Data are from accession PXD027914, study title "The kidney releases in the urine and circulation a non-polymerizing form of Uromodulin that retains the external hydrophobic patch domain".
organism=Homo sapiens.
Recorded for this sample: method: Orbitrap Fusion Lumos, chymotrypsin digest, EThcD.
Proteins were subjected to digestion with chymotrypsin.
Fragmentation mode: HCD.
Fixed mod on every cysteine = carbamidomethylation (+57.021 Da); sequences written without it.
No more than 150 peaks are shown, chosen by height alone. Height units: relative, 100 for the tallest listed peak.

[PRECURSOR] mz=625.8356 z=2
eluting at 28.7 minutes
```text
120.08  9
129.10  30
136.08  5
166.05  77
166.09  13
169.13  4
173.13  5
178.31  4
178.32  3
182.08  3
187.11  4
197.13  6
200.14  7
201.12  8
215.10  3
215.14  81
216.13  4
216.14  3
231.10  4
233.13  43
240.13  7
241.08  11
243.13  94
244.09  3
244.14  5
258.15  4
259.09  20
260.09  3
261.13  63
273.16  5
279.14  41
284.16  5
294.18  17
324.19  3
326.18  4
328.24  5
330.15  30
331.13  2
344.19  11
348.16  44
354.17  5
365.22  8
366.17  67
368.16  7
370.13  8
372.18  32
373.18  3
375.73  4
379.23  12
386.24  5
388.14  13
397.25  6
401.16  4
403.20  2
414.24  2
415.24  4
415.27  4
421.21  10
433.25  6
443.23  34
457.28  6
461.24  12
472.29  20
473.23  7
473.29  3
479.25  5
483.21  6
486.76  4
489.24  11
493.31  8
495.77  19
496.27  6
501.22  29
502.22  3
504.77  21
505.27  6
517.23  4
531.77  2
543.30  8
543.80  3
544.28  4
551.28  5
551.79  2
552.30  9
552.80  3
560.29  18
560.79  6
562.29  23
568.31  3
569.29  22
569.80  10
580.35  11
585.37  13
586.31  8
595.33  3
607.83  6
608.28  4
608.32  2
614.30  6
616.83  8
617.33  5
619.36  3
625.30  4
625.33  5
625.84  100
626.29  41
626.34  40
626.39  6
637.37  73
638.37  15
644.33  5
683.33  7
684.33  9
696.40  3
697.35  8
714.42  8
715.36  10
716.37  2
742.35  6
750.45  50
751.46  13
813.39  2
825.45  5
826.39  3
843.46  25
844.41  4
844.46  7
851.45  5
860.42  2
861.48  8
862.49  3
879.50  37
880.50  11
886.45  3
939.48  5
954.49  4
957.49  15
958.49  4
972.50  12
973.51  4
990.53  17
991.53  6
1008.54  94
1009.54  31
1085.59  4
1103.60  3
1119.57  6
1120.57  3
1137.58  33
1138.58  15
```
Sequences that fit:
  IEEELGSKAKF: almost certain
Modified residues: none | Error: +1.0 ppm | Matched intensity: 57% | Bonds covered: 10 of 10 | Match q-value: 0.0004 | Protein's organism: Homo sapiens | Order taken from the database: none
Fragment assignments: 120.08 (imm(F)), 166.09 (y1), 200.14 (KA internal), 215.14 (a2), 216.13 (SK internal), 216.14 (a2 13C), 231.10 (EE-CO internal), 240.13 (LGS-H2O internal), 241.08 (EE-H2O internal), 243.13 (b2), 244.14 (b2 13C), 258.15 (LGS internal), 259.09 (EE internal), 273.16 (GSK internal), 294.18 (y2), 328.24 (KAK internal), 344.19 (GSKA internal), 354.17 (b3-H2O), 365.22 (y3), 370.13 (EEE-H2O internal), 372.18 (b3), 373.18 (b3 13C), 375.73 (y7++), 386.24 (LGSK internal), 388.14 (EEE internal), 415.27 (SKAK internal), 473.23 (a4), 483.21 (b4-H2O), 493.31 (y4), 495.77 (y9-H2O++), 496.27 (y9-H2O++ 13C), 501.22 (b4), 502.22 (b4 13C), 504.77 (y9++), 505.27 (y9++ 13C), 543.30 (b10++), 543.80 (b10++ 13C), 560.29 (y10-H2O++), 560.79 (y10-H2O++ 13C), 569.29 (y10++), 569.80 (y10++ 13C), 580.35 (y5), 614.30 (b5), 616.83 (precursor-H2O++), 617.33 (precursor-H2O++ 13C), 619.36 (y6-H2O), 625.84 (precursor++), 626.34 (precursor++ 13C), 637.37 (y6), 638.37 (y6 13C), 750.45 (y7), 751.46 (y7 13C), 861.48 (y8-H2O), 862.49 (y8-H2O 13C), 879.50 (y8), 880.50 (y8 13C), 886.45 (b8), 939.48 (b9-H2O), 957.49 (b9), 958.49 (b9 13C), 990.53 (y9-H2O), 991.53 (y9-H2O 13C), 1008.54 (y9), 1009.54 (y9 13C), 1085.59 (b10), 1119.57 (y10-H2O), 1120.57 (y10-H2O 13C), 1137.58 (y10), 1138.58 (y10 13C)